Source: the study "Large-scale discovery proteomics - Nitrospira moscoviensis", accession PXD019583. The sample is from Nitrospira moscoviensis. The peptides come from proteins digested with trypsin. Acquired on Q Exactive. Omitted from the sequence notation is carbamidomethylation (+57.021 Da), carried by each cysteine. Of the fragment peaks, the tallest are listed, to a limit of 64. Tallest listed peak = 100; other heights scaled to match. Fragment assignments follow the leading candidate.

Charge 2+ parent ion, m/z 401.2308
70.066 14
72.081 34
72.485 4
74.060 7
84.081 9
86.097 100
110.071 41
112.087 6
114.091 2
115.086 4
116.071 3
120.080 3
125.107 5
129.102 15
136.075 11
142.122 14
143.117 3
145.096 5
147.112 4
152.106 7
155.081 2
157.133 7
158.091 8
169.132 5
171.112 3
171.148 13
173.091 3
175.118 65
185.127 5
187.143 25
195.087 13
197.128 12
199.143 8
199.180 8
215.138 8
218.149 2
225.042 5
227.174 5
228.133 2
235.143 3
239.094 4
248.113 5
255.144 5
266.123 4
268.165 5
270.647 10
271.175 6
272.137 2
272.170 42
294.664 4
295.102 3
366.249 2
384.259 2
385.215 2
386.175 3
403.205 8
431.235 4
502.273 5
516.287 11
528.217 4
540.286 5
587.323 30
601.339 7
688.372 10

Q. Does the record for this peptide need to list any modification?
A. None.

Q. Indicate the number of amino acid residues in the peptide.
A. It contains 7 residues.

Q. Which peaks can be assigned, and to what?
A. 175.118 = y1 +R, 403.205 = y3 +NN, 516.287 = y4 +L, 587.323 = y5 +A, 688.372 = y6 +T, 215.138 = b2 +LT, 158.091 = y1-NH3, 272.137 = y2-NH3, 386.175 = y3-NH3, 197.128 = b2-H2O, 268.165 = b3-H2O, 187.143 = a2, 145.096 = TA-CO internal, 155.081 = TA-H2O internal, 157.133 = AL-CO internal, 173.091 = TA internal, 185.127 = AL internal, 228.133 = LN internal, 74.060 = immonium T, 86.097 = immonium L/I, 112.087 = immonium R-NH3

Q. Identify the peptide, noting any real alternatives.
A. LTALNNR - 99%

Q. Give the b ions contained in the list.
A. b2.

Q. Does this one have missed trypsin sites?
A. No site was missed.

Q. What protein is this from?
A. Putative Oligoendopeptidase F (NITMOv2_3603, A0A0K2GGB6), residues 112 to 118.